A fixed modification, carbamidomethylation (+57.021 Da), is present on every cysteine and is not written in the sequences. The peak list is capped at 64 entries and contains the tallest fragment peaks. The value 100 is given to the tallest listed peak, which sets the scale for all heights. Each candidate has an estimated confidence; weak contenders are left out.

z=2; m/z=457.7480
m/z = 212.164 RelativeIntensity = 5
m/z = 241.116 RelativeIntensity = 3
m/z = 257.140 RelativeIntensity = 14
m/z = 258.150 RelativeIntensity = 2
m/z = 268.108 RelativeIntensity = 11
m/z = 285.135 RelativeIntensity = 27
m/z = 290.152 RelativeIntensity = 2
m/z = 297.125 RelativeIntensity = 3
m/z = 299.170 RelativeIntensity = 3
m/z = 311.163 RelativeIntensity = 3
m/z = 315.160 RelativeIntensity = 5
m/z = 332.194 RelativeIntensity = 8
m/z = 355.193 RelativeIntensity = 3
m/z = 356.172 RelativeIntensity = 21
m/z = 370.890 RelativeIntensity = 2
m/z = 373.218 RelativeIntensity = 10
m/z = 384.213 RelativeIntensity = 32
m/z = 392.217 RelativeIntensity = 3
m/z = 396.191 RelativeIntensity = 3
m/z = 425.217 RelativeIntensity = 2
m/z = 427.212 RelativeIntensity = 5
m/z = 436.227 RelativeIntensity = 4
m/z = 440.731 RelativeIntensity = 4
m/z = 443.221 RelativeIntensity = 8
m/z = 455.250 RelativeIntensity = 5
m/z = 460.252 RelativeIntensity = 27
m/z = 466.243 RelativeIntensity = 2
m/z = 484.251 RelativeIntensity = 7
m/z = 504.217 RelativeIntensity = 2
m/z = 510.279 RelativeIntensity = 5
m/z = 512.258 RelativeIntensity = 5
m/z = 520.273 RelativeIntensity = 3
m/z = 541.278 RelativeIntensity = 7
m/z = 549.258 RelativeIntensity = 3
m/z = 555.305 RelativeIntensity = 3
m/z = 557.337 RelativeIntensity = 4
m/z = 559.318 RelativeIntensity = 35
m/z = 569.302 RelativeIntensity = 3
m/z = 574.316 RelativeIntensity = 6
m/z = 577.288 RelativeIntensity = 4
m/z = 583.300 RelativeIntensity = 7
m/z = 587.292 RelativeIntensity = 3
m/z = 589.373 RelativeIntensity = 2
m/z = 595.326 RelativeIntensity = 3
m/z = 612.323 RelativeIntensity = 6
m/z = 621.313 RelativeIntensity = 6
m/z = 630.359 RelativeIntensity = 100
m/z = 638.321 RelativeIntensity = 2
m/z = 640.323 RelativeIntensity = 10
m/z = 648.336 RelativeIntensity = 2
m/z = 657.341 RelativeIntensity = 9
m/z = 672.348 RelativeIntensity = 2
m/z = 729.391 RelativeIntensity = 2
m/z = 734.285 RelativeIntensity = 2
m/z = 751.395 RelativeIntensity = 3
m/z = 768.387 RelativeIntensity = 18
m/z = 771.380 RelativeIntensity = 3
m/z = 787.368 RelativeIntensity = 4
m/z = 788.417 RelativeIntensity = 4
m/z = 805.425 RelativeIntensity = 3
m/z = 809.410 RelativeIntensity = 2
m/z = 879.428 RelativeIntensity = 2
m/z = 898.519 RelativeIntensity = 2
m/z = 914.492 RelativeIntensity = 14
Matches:
- FHAVGAGQK - near certain, 99%
Mods: none
Molecular formula: C41H63N13O11
Precursor mass error: +4.9 ppm
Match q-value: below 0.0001
Protein: Methyltransferase FkbM family (Fjoh_0324, A5FN58)
Protein's organism: Flavobacterium johnsoniae
Neutral mass: 913.481 Da
Order not shown by the fragments: none
Fragment matches: a2 257.140 | b2 285.135 | AVGA internal 299.170 | y3 332.194 | b3 356.172 | y8^2 384.213 | y5-17 443.221 | y5 460.252 | b5 512.258 | a6 555.305 | y6 559.318 | b6 583.300 | a7 612.323 | y7 630.359 | b7 640.323 | b8 768.387 | parent 914.492

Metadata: Taxon: Flavobacterium johnsoniae. Peptides were produced with trypsin as the protease. Acquired on timsTOF Pro.